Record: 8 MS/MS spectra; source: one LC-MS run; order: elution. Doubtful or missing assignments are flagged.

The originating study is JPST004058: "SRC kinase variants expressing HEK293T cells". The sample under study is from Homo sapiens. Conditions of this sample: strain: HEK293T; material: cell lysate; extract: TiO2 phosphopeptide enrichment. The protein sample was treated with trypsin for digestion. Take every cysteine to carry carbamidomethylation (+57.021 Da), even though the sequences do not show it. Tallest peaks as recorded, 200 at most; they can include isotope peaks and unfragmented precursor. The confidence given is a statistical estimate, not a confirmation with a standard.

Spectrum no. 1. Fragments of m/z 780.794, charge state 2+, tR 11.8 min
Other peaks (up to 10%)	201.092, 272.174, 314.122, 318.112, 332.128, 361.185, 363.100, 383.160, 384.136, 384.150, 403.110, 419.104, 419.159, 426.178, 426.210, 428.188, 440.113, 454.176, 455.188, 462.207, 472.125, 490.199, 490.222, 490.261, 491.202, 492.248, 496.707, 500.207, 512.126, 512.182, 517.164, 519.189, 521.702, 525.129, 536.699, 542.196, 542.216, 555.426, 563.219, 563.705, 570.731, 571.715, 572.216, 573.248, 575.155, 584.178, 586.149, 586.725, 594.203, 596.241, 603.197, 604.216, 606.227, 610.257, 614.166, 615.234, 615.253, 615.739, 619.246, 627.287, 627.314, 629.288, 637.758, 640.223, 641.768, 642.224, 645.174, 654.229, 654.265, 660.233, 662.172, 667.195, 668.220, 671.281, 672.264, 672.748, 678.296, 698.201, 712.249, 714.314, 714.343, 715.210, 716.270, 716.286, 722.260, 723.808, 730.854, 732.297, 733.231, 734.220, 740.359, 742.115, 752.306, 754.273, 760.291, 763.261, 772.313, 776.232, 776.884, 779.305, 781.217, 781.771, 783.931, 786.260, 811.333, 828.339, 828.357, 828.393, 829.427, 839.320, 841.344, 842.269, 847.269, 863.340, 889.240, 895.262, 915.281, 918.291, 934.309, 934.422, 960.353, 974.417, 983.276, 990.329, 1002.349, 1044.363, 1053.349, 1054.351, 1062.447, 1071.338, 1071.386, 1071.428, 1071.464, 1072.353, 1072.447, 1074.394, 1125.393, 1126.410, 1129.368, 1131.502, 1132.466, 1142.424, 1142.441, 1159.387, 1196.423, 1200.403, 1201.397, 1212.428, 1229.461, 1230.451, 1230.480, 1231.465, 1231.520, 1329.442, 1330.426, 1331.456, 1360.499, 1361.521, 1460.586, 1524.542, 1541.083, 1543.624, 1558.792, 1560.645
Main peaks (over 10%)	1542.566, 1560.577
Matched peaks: 361.185 is y3 +EGR | 490.222 is y4 +E | 627.287 is y5 +H | 714.314 is y6 +S | 828.357 is y7 +N | 1071.386 is y8 +Y(ph) | 1142.424 is y9 +A | 571.715 is y9^2 | 1229.461 is y10 +S | 615.234 is y10^2 | 1360.499 is y11 +M | 716.270 is y12^2 +A | 332.128 is b3 +EAM | 419.159 is b4 +S | 490.199 is b5 +A | 733.231 is b6 +Y(ph) | 847.269 is b7 +N | 934.309 is b8 +S | 1200.403 is b10 +HE | 1329.442 is b11 +E | 610.257 is y5-NH3 | 811.333 is y7-NH3 | 1125.393 is y9-NH3 | 1212.428 is y10-NH3 | 606.227 is y10-H2O^2 | 715.210 is b6-H2O | 1053.349 is b9-H2O | 1560.577 is precursor | 572.216 is y9^2 M+1 | 615.739 is y10^2 M+1 | 1054.351 is b9-H2O M+1 | 1201.397 is b10 M+1
Candidates, best first: {"EAMSAY(ph)NSHEEGR": "90%"}
Modified residues: phosphorylation on Y6
Bond coverage: 11 of 12
From protein: Glycogen debranching enzyme (AGL, P35573)
Residues: 579-591

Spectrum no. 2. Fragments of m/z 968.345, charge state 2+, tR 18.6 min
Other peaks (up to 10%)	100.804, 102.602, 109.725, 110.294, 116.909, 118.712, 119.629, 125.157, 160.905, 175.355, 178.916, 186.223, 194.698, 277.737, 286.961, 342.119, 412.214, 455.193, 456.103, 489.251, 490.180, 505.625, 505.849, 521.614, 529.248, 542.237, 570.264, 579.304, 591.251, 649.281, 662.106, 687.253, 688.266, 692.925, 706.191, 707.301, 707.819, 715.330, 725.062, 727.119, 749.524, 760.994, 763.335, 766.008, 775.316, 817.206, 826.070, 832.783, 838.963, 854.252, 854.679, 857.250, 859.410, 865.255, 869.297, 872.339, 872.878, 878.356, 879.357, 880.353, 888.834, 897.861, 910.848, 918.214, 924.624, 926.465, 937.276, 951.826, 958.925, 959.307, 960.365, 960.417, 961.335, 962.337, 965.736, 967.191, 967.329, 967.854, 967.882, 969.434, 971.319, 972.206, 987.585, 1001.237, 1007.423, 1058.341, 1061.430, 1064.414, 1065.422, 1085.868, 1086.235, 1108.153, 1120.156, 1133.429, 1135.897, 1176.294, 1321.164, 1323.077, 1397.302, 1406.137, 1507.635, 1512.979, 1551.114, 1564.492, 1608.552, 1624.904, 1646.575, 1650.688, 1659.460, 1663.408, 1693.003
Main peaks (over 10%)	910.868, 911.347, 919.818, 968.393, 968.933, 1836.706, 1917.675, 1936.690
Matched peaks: 489.251 is y3 +WQR | 649.281 is y4 +C | 763.335 is y6 +GG | 878.356 is y7 +D | 1064.414 is y9 +GE | 910.848 is y16^2 | 490.180 is b5 | 1058.341 is b10 | 1133.429 is y10-H3PO4 | 687.253 is b7-H2O | 854.252 is b8-H2O | 960.365 is b10-H3PO4 | 1065.422 is y9 M+1
Candidates, best first: {"DGTDTSQS(ph)GEDGGCWQR": "60%", "DGTDTS(ph)QSGEDGGCWQR": "30%"}
From protein: Bromodomain-containing protein 7 (BRD7, Q9NPI1)
Residues: 258-274

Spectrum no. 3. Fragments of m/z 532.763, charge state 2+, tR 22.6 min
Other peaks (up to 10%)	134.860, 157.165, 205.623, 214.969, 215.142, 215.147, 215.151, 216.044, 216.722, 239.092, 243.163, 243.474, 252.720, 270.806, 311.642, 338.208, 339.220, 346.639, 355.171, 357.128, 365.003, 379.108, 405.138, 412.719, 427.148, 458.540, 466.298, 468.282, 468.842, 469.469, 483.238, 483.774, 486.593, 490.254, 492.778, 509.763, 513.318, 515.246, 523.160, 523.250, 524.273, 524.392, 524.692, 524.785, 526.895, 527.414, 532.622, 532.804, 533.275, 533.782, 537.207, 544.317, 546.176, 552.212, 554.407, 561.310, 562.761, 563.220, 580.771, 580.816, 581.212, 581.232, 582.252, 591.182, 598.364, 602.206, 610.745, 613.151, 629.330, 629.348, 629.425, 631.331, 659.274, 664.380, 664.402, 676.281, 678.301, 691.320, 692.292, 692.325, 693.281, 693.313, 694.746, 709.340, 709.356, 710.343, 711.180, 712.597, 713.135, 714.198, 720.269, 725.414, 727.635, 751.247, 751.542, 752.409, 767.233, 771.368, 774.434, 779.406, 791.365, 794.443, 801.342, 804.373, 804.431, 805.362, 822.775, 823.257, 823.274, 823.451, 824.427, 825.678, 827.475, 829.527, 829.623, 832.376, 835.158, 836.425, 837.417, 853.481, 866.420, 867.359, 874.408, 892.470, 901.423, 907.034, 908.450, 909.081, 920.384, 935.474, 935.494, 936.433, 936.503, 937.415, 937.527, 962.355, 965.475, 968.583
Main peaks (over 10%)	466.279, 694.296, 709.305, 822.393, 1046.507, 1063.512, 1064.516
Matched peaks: 466.279 is y3 +YRK | 709.305 is y4 +Y(ph) | 822.393 is y5 +L | 935.474 is y6 +I | 692.292 is y4-NH3 | 346.639 is y4-NH3^2 | 805.362 is y5-NH3 | 338.208 is b3-H2O | 581.232 is b4-H2O | 215.142 is a2 | 483.774 is precursor-H3PO4^2 | 1064.516 is precursor | 676.281 is internal-LY(ph)YR | 216.044 is immonium Y(ph)
Candidates, best first: {"EILY(ph)YRK": "95%"}
Modified residues: phosphorylation on Y4
Bond coverage: 4 of 6
From protein: SWI/SNF-related matrix-associated actin-dependent regulator of chromatin subfamily A member 1 (SMARCA1, P28370)
Residues: 791-797

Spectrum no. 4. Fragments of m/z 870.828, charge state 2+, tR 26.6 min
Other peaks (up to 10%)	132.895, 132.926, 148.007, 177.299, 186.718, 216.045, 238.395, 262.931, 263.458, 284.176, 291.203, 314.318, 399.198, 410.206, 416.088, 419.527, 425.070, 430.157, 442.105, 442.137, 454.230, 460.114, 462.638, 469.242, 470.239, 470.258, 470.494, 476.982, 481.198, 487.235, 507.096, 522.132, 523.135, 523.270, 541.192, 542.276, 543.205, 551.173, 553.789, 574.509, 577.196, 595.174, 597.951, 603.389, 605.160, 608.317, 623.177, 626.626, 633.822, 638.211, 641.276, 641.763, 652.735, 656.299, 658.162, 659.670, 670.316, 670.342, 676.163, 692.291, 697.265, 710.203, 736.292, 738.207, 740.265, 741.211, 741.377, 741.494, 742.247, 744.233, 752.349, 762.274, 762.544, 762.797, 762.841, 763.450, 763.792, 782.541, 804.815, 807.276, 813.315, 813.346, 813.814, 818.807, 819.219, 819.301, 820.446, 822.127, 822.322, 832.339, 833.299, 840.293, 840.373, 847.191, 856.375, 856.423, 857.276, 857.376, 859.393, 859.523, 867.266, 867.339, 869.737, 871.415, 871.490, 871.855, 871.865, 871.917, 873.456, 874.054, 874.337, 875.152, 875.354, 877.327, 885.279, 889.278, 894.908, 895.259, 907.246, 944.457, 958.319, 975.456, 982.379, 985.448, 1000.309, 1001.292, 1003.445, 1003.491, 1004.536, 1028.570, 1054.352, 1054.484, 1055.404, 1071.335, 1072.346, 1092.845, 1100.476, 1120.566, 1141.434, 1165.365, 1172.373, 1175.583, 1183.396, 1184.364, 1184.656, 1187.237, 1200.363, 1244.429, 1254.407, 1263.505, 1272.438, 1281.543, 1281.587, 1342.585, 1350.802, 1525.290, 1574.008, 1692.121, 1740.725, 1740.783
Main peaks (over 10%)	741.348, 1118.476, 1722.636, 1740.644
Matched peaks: 284.176 is y2 +HK | 399.198 is y3 +D | 470.239 is y4 +A | 670.316 is y6 +EA | 741.348 is y7 +A | 856.375 is y8 +D | 1003.445 is y9 +F | 1118.476 is y10 +D | 1281.543 is y11 +Y | 641.276 is y11^2 | 762.797 is y12^2 +Y(ph) | 813.315 is y13^2 +T | 460.114 is b3 +DTY(ph) | 623.177 is b4 +Y | 738.207 is b5 +D | 885.279 is b6 +F | 1000.309 is b7 +D | 1071.335 is b8 +A | 1200.363 is b9 +E | 523.270 is y5-H2O | 985.448 is y9-H2O | 1100.476 is y10-H2O | 1263.505 is y11-H2O | 804.815 is y13-NH3^2 | 442.105 is b3-H2O | 605.160 is b4-H2O | 867.266 is b6-H2O | 857.276 is a6 | 1740.644 is precursor | 522.132 is internal-Y(ph)YD | 541.192 is internal-YDFD | 216.045 is immonium Y(ph) | 813.814 is y13^2 M+1 | 857.376 is y8 M+1 | 1072.346 is b8 M+1
Candidates, best first: {"DTY(ph)YDFDAEAADHK": "99%"}
Modified residues: phosphorylation on Y3
Bond coverage: 12 of 13
From protein: Transcription elongation factor SPT6 (SUPT6H, Q7KZ85)
Residues: 1298-1311

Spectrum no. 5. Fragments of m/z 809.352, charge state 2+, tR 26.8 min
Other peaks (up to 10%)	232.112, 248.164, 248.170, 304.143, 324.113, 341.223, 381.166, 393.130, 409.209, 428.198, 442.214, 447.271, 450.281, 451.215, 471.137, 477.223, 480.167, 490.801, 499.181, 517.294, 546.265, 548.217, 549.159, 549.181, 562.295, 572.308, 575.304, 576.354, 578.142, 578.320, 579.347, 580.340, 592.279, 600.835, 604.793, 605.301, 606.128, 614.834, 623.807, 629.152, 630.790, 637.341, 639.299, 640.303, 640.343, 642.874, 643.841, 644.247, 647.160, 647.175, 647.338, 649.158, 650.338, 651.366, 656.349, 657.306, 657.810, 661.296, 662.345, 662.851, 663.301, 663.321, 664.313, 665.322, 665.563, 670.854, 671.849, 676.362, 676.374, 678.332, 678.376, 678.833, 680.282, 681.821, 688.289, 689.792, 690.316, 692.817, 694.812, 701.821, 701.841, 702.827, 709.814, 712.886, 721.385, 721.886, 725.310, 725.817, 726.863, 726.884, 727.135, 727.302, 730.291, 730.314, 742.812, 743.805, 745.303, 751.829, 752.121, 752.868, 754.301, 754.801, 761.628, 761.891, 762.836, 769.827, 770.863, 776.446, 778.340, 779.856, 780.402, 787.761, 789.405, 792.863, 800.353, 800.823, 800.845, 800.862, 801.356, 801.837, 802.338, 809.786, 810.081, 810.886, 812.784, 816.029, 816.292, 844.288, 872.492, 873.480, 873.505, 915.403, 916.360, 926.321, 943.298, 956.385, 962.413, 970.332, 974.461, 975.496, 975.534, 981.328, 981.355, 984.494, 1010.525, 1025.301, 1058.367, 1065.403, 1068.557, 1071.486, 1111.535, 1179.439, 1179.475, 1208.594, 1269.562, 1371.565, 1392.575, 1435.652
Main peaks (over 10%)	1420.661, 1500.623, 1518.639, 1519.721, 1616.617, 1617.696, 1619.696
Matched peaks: 248.164 is y2 +TK | 477.223 is y4 +ND | 663.301 is y5 +W | 778.340 is y6 +D | 974.461 is y8 +PV | 1111.535 is y9 +H | 604.793 is y10^2 +P | 688.289 is y11^2 +S(ph) | 644.247 is b5 | 381.166 is y6-NH3^2 | 639.299 is y11-H3PO4^2 | 743.805 is y12-H2O^2 | 409.209 is b4-H3PO4 | 546.265 is b5-H3PO4 | 727.302 is b12-H2O^2 | 800.353 is precursor-H2O^2 | 800.845 is precursor-NH3^2 | 1617.696 is precursor | 800.862 is precursor-H2O^2 M+1
Candidates, best first: {"IES(ph)PHPVDWNDTK": "60%"}

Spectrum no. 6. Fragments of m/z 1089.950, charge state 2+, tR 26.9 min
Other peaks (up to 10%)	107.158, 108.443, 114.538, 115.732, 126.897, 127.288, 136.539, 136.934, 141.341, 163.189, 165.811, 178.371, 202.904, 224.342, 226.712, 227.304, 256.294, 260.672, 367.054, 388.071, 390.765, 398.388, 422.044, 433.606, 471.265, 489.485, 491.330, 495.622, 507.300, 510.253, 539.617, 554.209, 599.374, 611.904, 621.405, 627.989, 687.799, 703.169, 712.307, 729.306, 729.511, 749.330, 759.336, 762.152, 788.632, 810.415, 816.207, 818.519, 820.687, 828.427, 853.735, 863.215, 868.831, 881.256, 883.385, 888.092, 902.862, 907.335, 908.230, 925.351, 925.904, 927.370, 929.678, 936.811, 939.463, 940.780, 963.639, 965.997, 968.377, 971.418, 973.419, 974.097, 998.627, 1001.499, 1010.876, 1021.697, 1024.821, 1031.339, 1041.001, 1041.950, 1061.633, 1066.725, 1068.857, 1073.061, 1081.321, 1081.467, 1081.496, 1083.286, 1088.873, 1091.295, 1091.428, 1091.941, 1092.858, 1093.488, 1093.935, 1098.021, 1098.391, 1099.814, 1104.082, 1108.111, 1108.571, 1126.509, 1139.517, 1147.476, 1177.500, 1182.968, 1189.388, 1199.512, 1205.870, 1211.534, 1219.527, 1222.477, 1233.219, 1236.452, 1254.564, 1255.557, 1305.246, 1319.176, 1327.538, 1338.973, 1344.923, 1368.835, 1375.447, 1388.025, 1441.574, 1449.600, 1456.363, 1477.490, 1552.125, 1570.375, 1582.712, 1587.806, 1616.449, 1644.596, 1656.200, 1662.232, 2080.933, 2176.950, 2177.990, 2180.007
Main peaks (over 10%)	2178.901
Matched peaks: 925.351 is y7 | 927.370 is y16^2 | 810.415 is b8 | 939.463 is b9 +E | 1139.517 is b11 +EA | 1254.564 is b12 +D | 907.335 is y7-H2O | 868.831 is y15-H2O^2 | 2178.901 is precursor | 1255.557 is b12 M+1
Candidates, best first: {"THSVNGITEEADPTIY(ph)S(ph)GK": "35%", "THSVNGITEEADPT(ph)IY(ph)SGK": "15%", "THSVNGITEEADPT(ph)IYS(ph)GK": "5%"}

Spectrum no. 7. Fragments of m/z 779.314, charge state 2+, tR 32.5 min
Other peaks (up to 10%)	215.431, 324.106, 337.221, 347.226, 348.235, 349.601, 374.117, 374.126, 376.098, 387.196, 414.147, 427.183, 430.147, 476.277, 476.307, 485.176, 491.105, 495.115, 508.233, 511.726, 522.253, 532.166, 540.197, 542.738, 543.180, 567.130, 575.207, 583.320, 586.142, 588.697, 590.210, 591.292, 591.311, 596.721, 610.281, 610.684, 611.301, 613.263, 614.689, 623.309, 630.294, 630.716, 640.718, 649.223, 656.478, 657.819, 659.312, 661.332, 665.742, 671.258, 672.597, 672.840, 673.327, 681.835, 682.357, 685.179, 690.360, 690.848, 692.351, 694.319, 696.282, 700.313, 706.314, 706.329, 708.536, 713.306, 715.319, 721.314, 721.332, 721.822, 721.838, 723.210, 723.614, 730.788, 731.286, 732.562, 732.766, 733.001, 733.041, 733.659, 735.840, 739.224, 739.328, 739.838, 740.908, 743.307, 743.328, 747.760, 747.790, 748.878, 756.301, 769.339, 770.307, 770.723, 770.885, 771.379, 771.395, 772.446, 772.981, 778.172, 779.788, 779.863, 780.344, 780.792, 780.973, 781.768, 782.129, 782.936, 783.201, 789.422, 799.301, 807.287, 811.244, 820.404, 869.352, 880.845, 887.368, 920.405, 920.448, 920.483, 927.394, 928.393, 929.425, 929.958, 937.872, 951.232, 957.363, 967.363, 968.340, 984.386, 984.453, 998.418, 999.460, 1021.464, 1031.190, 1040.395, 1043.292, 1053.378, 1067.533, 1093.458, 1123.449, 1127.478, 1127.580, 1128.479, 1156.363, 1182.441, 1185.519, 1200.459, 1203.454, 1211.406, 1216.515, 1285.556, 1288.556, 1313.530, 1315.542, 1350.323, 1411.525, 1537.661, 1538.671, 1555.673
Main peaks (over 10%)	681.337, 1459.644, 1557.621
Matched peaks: 347.226 is y3 +SLK | 476.277 is y4 +E | 591.292 is y5 +D | 706.329 is y6 +D | 920.448 is y8 +TL | 1067.533 is y9 +F | 324.106 is b2 +S(ph)R | 491.105 is b3 +S(ph) | 739.224 is b5 +FT | 1211.406 is b9 | 1411.525 is b11 +SL | 1216.515 is y10-H2O | 540.197 is b4-H3PO4 | 869.352 is b7-H3PO4 | 984.386 is b8-H3PO4 | 1200.459 is b10-H3PO4 | 640.718 is b10-H2O^2 | 1313.530 is b11-H3PO4 | 770.307 is precursor-H2O^2 | 1557.621 is precursor
Candidates, best first: {"S(ph)RS(ph)FTLDDESLK": "50%", "SRS(ph)FT(ph)LDDESLK": "25%", "S(ph)RSFT(ph)LDDESLK": "10%"}
From protein: Proline and serine-rich protein 2 (PROSER2, Q86WR7)
Residues: 41-52

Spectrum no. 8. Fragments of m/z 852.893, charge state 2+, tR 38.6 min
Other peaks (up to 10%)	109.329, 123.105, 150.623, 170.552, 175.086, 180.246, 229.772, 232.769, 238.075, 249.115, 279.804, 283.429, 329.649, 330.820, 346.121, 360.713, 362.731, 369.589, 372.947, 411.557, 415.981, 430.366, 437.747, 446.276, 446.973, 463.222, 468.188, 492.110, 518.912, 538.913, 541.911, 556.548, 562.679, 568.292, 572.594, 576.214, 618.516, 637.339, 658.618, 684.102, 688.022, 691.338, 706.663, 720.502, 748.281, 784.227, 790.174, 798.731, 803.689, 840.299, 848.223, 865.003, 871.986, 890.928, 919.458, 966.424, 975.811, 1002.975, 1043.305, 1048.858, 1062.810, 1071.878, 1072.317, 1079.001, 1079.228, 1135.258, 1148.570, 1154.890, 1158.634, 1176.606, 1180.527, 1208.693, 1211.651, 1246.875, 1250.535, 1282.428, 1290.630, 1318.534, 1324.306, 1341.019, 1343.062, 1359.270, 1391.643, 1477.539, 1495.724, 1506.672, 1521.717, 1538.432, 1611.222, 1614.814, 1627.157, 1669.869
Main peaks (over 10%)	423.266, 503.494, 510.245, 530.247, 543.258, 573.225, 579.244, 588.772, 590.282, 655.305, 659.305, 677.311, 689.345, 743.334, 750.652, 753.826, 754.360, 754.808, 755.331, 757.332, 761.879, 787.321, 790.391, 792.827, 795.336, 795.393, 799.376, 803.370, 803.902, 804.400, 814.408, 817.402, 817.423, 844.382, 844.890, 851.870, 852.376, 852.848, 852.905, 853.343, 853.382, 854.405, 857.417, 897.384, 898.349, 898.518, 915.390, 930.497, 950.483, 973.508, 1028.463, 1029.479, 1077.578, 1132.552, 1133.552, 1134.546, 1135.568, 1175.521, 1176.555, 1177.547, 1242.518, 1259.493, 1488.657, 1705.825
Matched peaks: 573.225 is y5 | 787.321 is y7 +DV | 915.390 is y8 +Q | 1028.463 is y9 +L | 1175.521 is y10 +F | 753.826 is y13^2 +SED | 803.370 is y14^2 +V | 530.247 is b5 | 677.311 is b6 +F | 790.391 is b7 +L | 1132.552 is b10 +QDV | 1290.630 is b12 +SA | 468.188 is y4-H2O | 689.345 is y7-H3PO4 | 817.402 is y8-H3PO4 | 897.384 is y8-H2O | 898.349 is y8-NH3 | 930.497 is y9-H3PO4 | 1077.578 is y10-H3PO4 | 754.360 is y14-H3PO4^2 | 659.305 is b6-H2O | 803.902 is precursor-H3PO4^2 | 844.382 is precursor-NH3^2 | 804.400 is precursor-H3PO4^2 M+1 | 844.890 is precursor-NH3^2 M+1 | 1133.552 is b10 M+1 | 1134.546 is b10 M+2
Candidates, best first: {"VVSEDFLQDVSAST(ph)K": "55%", "VVSEDFLQDVSAS(ph)TK": "35%", "VVSEDFLQDVS(ph)ASTK": "5%"}
From protein: Poly [ADP-ribose] polymerase 1 (PARP1, P09874)
Residues: 453-467